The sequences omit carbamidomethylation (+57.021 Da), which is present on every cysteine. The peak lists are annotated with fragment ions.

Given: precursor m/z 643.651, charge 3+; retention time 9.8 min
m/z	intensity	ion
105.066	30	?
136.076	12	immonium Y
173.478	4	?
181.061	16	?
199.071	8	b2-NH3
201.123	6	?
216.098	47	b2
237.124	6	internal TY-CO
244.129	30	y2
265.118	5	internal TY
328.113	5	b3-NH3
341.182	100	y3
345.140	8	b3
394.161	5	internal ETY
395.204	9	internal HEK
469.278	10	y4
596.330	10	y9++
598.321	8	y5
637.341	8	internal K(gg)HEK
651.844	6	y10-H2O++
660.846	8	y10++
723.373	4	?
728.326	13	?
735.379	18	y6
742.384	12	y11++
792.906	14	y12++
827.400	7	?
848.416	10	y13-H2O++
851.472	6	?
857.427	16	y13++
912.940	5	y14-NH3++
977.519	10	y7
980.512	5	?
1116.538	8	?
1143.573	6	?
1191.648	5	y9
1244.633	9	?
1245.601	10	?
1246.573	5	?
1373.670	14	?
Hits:
1. SQETYETLK(gg)HEKPPQ: almost certain, 99%
Modified residues: a diglycine remnant of ubiquitin on K9
Calculated monoisotopic mass: 1927.9276 Da
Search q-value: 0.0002
Protein match: High affinity immunoglobulin epsilon receptor subunit gamma (Fcer1g, P20491)
Position in protein: 72-86
Protein's organism: Mus musculus
Neutral mass: 1927.931 Da
Stretches of unproven order: S1-Q2, T7-L8, P14-Q15

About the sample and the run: The biological source of the sample is Mus musculus. Recorded for this sample: material: liver tissue; health: hepatocellular carcinoma. Proteins were cut into peptides with trypsin. Recorded with HCD fragmentation (instrument: Orbitrap Fusion).